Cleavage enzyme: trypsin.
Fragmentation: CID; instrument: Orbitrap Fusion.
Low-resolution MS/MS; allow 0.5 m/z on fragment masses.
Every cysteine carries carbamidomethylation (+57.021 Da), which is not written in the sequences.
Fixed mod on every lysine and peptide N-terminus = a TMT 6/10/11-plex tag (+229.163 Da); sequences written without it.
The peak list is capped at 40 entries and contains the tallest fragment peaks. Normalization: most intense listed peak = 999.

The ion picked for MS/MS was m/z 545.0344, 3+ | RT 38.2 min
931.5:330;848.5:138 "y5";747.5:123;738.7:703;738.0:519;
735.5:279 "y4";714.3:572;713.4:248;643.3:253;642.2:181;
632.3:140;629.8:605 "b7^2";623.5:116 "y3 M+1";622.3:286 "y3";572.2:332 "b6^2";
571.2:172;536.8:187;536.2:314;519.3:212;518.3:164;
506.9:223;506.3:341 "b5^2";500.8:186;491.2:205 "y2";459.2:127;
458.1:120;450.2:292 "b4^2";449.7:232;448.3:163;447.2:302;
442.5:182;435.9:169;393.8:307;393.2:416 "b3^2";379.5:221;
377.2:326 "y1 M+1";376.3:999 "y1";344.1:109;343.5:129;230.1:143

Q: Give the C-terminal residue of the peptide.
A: K (lysine).

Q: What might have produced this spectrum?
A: KVVILMDK
Conf.: 99%
Could also be: none